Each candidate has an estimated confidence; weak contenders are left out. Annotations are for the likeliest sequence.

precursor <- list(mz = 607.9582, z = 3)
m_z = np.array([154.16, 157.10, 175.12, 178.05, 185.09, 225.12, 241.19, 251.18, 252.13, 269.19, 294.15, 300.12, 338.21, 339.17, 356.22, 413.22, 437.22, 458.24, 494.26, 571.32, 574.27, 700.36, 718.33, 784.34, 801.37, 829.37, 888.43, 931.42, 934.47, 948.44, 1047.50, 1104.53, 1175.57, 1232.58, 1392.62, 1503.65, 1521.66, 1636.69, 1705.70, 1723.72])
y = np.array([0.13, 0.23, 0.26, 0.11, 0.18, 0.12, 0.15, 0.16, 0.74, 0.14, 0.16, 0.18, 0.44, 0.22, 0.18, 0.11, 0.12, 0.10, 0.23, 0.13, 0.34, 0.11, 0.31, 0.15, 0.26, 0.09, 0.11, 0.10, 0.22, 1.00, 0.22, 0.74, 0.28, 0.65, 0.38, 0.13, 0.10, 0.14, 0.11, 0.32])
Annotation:
- 413.22: y3
- 494.26: y4-H2O
- 700.36: y6
- 829.37: b16-H2O(2+)
- 934.47: y8
- 1392.62: b14-NH3
Interpretation: SASQDGTLQSFSTVHEK [0.60]
Measured neutral mass: 1820.853 Da

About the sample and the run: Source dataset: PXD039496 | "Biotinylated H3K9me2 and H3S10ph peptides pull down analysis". The sample was obtained from Mus musculus. The sample: strain: EGFP-SSC cell line; material: spermatogonial stem cell lysate; treatment: H3K9me2 peptide bait; time: 48 h differentiation co-culture; extract: biotin-streptavidin peptide pull-down, on-bead digest. Proteolytic enzyme: trypsin. The spectra were recorded on Orbitrap Fusion Lumos. Fragment peaks have been charge-reduced to 1+ wherever their charge could be determined.